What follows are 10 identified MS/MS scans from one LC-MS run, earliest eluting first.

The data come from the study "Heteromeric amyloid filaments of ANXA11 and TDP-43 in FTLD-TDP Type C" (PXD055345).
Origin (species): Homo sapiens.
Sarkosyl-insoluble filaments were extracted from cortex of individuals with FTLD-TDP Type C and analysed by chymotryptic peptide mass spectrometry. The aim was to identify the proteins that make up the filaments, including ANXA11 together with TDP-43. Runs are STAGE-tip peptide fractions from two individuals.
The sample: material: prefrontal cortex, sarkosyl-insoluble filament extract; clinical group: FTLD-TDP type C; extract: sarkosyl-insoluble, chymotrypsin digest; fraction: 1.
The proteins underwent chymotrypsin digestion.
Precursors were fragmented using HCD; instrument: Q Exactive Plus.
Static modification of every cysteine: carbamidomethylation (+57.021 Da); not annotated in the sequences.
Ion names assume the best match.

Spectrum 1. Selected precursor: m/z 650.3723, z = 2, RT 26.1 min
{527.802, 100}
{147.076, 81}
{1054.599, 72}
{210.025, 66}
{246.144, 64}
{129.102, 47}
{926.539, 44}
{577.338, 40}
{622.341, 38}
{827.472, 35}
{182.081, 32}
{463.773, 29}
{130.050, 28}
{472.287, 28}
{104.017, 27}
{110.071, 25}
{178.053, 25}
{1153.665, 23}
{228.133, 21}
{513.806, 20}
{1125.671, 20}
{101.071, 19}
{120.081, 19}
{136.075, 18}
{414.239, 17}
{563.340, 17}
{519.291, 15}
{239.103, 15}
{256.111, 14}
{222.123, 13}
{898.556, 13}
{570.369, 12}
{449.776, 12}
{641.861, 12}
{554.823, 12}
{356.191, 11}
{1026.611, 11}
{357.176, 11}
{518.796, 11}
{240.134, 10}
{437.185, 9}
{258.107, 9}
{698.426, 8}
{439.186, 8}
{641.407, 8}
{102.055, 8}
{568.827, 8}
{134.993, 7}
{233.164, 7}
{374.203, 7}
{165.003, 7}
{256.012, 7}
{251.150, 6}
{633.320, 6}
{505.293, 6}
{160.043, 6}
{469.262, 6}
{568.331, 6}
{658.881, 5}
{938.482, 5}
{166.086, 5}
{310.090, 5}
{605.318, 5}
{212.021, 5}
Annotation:
101.071: imm. Q
102.055: imm. E
130.050: y1-NH3
147.076: y1
228.133: y2-H2O
246.144: y2
258.107: int. AGE
356.191: y3-H2O
357.176: y3-NH3
374.203: y3
414.239: b8++
463.773: b9++
518.796: b10-H2O++
519.291: b10-NH3++
527.802: b10++
568.331: b11-H2O++
568.827: b11-NH3++
570.369: b5
577.338: b11++
641.407: b6
641.861: precursor-NH3++
698.426: b7
827.472: b8
926.539: b9
1054.599: b10
1125.671: a11
1153.665: b11
Proposed peptide: KSRVVAGEVQVQ, probability 0.99
Cleavages seen: 7 of 11; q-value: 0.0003; Residues the ladder does not order: K1-V5

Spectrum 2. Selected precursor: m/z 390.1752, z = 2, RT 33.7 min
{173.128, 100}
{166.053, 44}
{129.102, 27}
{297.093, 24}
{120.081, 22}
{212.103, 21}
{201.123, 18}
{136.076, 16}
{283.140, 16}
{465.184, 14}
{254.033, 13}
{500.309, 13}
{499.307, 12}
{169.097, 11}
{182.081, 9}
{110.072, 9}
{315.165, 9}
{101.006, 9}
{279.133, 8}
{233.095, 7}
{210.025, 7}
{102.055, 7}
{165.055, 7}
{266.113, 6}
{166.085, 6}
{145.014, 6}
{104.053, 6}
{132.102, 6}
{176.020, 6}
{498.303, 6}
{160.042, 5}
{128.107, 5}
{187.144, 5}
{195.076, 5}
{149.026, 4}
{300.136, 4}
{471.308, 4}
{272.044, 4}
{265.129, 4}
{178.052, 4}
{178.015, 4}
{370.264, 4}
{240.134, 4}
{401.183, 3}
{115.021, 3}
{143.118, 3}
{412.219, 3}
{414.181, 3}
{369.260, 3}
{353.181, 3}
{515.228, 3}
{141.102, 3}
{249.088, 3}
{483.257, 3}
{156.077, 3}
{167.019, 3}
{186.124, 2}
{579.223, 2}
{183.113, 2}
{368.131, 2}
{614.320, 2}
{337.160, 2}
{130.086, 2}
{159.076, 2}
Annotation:
102.055: y1-CH4SO
104.053: imm. M
166.053: y1
173.128: a2
183.113: b2-H2O
201.123: b2
233.095: y2-CH4SO
283.140: int. NPA
297.093: y2
300.136: int. PAM
315.165: b3
368.131: y3
401.183: y4-CH4SO
412.219: b4
414.181: int. NPAM
465.184: y4
483.257: b5
515.228: y5-CH4SO
579.223: y5
Proposed peptide: SINPAMM[+15.9949], probability 0.99
Cleavages seen: 5 of 6; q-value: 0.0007; Residues the ladder does not order: S1-I2

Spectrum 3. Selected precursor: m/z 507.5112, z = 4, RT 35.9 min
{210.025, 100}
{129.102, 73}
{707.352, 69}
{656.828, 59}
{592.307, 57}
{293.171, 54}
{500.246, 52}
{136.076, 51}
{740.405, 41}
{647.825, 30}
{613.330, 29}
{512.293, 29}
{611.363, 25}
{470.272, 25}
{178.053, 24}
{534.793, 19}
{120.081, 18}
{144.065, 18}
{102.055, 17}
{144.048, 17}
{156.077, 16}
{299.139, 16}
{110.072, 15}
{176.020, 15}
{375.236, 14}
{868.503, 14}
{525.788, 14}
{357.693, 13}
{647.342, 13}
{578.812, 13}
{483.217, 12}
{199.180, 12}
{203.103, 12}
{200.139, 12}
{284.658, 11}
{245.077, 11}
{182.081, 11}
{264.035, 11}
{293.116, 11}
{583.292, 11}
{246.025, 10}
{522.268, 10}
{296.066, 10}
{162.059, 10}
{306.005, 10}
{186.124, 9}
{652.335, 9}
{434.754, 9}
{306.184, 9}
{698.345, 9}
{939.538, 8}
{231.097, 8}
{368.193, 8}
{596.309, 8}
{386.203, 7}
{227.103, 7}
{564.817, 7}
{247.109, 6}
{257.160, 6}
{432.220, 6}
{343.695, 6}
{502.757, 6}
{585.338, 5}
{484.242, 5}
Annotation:
102.055: imm. E
110.072: imm. H
120.081: b3-H2O++
186.124: int. GK
200.139: int. AK
203.103: int. TE-CO
231.097: int. TE
245.077: int. ED
257.160: b3
306.184: y5++
357.693: b7++
368.193: b4-H2O
375.236: y3
386.203: b4
434.754: y7++
470.272: y8++
483.217: b5-NH3
500.246: b5
502.757: precursor-H2O++++
512.293: y4
525.788: y9-H2O++
534.793: y9++
585.338: a6
592.307: y10++
596.309: b6-NH3
611.363: y5
613.330: b6
647.825: y11-H2O++
652.335: y17+++
656.828: y11++
698.345: y12-H2O++
707.352: y12++
740.405: y6
868.503: y7
939.538: y8
Proposed peptide: AGKENITEDEAKEVHRSL at M+1, probability 0.99
Cleavages seen: 14 of 17; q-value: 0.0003; Residues the ladder does not order: G2-K3, R16-L18

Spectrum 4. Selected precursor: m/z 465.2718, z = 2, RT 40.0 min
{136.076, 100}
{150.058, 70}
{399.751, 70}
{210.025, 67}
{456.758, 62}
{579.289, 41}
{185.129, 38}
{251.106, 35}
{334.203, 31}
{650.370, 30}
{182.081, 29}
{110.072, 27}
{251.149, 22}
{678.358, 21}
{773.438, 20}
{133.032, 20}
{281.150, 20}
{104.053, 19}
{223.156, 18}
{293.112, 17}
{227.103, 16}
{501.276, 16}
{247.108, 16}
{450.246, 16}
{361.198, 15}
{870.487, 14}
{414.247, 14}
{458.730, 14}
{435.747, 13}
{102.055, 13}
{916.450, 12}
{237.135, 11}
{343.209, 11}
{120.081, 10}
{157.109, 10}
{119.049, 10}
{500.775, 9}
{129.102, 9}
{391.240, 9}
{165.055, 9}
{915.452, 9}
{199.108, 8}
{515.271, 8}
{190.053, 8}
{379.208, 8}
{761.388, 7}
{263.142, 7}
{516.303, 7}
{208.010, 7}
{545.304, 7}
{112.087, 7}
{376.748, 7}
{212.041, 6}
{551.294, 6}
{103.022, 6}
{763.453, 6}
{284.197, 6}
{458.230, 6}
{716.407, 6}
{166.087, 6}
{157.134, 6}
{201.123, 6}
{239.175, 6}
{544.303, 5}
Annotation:
104.053: imm. M
112.087: imm. R-NH3
150.058: y1
263.142: y2
334.203: b6++
414.247: b4
456.758: precursor-NH3++
516.303: y4
650.370: b6-NH3
716.407: y6
763.453: b7-NH3
773.438: y7
Proposed peptide: RGLSPRLM, probability 0.99
Cleavages seen: 5 of 7; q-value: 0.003; Residues the ladder does not order: L3-S4, P5-R6

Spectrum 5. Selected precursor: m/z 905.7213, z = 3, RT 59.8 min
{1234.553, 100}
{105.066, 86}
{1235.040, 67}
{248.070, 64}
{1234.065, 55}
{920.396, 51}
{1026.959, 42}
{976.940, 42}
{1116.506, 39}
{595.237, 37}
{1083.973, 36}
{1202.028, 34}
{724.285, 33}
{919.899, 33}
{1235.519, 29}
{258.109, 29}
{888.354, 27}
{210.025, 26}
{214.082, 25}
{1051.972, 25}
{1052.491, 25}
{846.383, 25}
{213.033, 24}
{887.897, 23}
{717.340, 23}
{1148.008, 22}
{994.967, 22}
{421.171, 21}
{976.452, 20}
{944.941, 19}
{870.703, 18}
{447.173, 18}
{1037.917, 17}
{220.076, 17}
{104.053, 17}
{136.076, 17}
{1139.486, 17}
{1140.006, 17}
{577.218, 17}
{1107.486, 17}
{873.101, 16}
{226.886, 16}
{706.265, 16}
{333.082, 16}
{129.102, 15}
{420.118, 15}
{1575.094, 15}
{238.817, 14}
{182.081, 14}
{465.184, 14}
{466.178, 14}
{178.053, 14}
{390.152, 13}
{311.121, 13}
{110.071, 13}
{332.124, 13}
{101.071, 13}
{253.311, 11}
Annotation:
101.071: imm. Q
104.053: imm. M
220.076: a2
248.070: b2
333.082: int. CGD
420.118: b4
717.340: y12++
846.383: y14++
887.897: y15-CH4SO++
919.899: y15++
920.396: y15++ 13C
976.452: y16++
994.967: y17-CH4SO++
1026.959: y17++
1083.973: y18++
1139.486: y19-NH3++
1148.008: y19++
1234.065: y21++
Proposed peptide: SCGDQNTLM[+15.9949]EESAEQAQRRDEML at M+1, probability 0.90
Cleavages seen: 8 of 22; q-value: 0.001; Residues the ladder does not order: S1-C2, G3-D4, S12-L23

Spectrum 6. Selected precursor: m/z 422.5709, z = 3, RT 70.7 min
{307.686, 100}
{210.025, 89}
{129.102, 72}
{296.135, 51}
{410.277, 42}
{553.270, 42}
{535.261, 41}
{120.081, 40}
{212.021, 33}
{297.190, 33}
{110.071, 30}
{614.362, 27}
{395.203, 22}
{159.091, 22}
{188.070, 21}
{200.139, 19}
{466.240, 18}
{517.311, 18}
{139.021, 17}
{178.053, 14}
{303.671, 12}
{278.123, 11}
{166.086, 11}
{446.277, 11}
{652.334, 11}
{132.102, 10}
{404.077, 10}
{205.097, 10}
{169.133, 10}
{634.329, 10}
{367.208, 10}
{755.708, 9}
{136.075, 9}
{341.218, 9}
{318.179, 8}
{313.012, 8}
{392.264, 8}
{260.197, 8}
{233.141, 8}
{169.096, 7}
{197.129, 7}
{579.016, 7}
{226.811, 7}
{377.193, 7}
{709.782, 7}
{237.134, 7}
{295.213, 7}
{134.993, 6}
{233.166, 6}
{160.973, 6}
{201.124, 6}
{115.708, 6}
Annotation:
110.071: imm. H
159.091: imm. W
169.096: int. PA
169.133: int. VP-CO
197.129: int. VP
200.139: int. AK
205.097: y1
237.134: int. HV
278.123: b3-H2O
296.135: b3
297.190: int. PAK
307.686: y5++
318.179: y2
367.208: a4
377.193: b4-H2O
395.203: b4
410.277: int. PAKL
446.277: y3
466.240: b5
517.311: y4
535.261: b6-H2O
553.270: b6
614.362: y5
634.329: b7-H2O
652.334: b7
Proposed peptide: SAHVASVPAKLW, probability 0.99
Cleavages seen: 9 of 11; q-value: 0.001; Residues the ladder does not order: S1-H3

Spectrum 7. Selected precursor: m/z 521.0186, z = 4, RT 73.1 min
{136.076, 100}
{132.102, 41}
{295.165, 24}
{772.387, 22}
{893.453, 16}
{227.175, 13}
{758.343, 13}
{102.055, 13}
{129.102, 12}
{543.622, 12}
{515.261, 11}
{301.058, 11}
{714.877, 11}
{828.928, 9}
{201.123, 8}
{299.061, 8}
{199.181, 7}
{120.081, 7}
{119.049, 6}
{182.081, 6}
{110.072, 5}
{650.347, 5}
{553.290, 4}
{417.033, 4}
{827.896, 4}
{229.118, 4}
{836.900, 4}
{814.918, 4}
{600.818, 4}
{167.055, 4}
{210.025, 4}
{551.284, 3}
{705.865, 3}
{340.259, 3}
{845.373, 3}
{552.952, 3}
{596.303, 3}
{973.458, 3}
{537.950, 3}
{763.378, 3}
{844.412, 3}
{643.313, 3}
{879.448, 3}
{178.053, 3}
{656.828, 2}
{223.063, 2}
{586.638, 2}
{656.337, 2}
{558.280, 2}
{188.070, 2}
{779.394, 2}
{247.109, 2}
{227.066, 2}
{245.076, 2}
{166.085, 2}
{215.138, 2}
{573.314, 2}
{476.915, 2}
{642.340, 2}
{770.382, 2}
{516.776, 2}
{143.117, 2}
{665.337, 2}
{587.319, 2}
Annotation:
102.055: imm. E
132.102: y1
136.076: imm. Y
201.123: int. VE-CO
227.066: int. ED-H2O
229.118: int. VE
245.076: int. ED
295.165: y2
476.915: b13+++
515.261: b5
551.284: b10++
552.952: b15+++
553.290: b15+++ 13C
600.818: b11++
643.313: b6
650.347: b12++
705.865: b13-H2O++
714.877: b13++
758.343: b7
763.378: b14-H2O++
772.387: b14++
828.928: b15++
845.373: b8
893.453: b16++
973.458: b9
Proposed peptide: SAREAQDSKKVVEDIEYL at M+1, probability 0.99
Cleavages seen: 13 of 17; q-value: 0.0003; Residues the ladder does not order: S1-A5

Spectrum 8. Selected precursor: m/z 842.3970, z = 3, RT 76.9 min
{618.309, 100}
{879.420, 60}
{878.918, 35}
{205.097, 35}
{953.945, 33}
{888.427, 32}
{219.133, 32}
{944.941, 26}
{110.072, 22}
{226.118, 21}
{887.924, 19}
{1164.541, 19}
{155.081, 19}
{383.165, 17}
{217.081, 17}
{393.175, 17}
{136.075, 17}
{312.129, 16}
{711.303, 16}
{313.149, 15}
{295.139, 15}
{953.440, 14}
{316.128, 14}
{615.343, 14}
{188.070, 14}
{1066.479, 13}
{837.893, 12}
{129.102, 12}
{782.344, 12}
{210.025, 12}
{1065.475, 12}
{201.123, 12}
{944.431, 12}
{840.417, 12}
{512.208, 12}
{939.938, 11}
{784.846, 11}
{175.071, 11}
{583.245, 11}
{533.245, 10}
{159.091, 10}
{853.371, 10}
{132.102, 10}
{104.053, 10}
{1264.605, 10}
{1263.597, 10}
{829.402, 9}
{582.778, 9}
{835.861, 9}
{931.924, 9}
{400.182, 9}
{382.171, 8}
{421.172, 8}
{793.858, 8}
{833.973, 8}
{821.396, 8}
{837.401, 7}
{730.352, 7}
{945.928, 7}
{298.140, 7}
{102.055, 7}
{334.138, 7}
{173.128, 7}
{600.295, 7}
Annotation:
102.055: imm. E
104.053: imm. M
110.072: imm. H
132.102: y1
155.081: int. PG
175.071: b2
201.123: y2-H2O
219.133: y2
226.118: int. PGA
312.129: b3
313.149: int. PGAS
383.165: b4
400.182: int. AEAQ
512.208: b5
583.245: b6
600.295: y7-H2O
618.309: y7
711.303: b7
730.352: b15++
782.344: b8
837.893: b17++
853.371: b9
879.420: b18-H2O++
888.427: b18++
944.941: b19-H2O++
953.945: b19++
1065.475: y11
1066.479: b22++
Proposed peptide: SSHAEAQAAIN[+0.9840]ALHGSQTMPGASSSL at M+1, probability 0.85
Cleavages seen: 15 of 25; Residues the ladder does not order: I10-G15, S16-Q17, P20-A22

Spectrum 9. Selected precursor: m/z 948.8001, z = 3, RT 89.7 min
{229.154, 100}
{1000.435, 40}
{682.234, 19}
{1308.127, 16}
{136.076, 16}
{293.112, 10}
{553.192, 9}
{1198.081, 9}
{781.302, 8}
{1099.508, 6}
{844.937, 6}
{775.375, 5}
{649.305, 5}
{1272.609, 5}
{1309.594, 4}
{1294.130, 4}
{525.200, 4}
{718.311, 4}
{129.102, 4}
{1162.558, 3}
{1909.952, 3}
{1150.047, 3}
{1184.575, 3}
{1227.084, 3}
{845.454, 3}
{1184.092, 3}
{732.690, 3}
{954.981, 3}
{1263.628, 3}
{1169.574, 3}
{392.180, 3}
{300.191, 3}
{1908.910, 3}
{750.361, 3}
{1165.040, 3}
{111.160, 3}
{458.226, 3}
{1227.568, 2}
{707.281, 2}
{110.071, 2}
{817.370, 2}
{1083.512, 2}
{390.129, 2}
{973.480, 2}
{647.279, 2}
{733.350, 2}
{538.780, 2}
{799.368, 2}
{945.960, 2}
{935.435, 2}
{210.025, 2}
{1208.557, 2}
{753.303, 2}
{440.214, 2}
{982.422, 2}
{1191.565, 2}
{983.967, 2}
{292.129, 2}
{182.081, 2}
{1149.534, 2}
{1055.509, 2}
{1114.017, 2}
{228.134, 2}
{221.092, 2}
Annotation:
110.071: imm. H
136.076: imm. Y
221.092: b2
229.154: y2
292.129: int. YAG
300.191: y3
649.305: b6
935.435: y9
945.960: b18-H2O++
954.981: b18++
1083.512: b20++
1165.040: b21++
1208.557: b22++
1263.628: y24++
1272.609: b24++
1308.127: b25++
Proposed peptide: YGPPYAGPGVTHVIVREDPCYSAGAPL at M+1, probability 0.90
Cleavages seen: 9 of 26; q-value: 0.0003; Residues the ladder does not order: Y1-G2, P4-A6, G7-D18, P19-C20, A23-G24, P26-L27

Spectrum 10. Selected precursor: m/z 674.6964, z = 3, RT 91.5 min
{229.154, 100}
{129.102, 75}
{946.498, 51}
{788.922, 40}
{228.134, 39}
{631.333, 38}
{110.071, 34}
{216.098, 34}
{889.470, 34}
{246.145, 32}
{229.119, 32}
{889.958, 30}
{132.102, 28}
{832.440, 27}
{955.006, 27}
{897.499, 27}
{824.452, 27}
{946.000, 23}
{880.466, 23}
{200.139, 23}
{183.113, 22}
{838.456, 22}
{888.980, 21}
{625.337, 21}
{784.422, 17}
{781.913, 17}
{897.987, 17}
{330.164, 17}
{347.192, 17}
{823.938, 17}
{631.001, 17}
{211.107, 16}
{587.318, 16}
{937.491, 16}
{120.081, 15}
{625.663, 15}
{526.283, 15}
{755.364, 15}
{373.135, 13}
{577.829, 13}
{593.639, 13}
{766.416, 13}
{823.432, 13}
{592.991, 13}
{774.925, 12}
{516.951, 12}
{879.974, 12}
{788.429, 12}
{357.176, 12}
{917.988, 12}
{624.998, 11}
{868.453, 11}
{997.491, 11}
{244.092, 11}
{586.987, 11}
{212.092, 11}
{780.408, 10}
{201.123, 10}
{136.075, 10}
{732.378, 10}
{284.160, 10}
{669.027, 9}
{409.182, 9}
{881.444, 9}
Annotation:
110.071: imm. H
132.102: y1
183.113: int. VT-H2O
200.139: a2
201.123: int. VT
211.107: b2-NH3
216.098: int. TN
228.134: b2
229.119: y2-NH3
244.092: int. NE
246.145: y2
330.164: y3-NH3
347.192: y3
357.176: b3
373.135: int. NEQ[+0.9840]
409.182: int. GDHV
577.829: b10++
669.027: precursor-NH3+++
755.364: y7
766.416: b7-H2O
780.408: b14-NH3++
784.422: b7
788.922: b14++
824.452: y15-H2O++
838.456: b15++
868.453: y8
879.974: b16-H2O++
888.980: b16++
889.470: y16-NH3++
897.499: b8
897.987: y16++
937.491: b17-NH3++
946.000: b17++
946.498: y17-NH3++
955.006: y17++
997.491: y9
Proposed peptide: LNEQ[+0.9840]VKAIKELGDHVTNL, probability 0.85
Cleavages seen: 12 of 17; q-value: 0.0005; Residues the ladder does not order: Q4-A7, G12-H14